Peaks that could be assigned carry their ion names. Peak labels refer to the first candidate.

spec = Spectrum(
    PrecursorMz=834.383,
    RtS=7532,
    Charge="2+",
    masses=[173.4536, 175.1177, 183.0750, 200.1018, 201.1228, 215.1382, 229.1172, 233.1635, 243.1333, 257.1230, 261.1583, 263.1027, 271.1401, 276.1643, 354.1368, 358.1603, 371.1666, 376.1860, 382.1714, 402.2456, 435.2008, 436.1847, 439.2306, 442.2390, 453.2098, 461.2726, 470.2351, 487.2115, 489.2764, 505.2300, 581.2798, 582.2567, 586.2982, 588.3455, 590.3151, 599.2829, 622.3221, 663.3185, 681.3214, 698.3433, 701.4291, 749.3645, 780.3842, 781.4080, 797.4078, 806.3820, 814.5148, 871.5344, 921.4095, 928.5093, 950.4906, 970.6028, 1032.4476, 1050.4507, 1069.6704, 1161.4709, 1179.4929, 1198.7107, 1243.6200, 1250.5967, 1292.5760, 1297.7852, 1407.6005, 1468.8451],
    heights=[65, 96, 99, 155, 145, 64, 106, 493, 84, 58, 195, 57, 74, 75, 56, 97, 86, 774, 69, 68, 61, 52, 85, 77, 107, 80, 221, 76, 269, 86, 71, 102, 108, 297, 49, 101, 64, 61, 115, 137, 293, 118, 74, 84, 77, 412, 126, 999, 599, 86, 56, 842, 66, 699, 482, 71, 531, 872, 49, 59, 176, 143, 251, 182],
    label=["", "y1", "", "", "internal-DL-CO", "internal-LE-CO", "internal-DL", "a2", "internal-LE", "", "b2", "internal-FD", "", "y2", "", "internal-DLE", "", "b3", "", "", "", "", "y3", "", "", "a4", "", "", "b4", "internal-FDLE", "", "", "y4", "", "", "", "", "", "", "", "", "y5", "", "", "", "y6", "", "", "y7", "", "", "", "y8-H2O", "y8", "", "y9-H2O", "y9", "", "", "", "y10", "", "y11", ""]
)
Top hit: LFDLEEN[+0.9840]GYFYTR (99%)
Mods: deamidation on N7
Molecular formula: C78H106N16O25
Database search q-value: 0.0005
Precursor neutral mass: 1666.751 Da

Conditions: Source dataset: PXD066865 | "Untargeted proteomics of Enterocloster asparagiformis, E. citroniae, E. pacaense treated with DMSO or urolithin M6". Recorded for this sample: material: cell lysate; treatment: vehicle (DMSO); time: 4 h. Digestion enzyme: trypsin. Recorded on Orbitrap Fusion.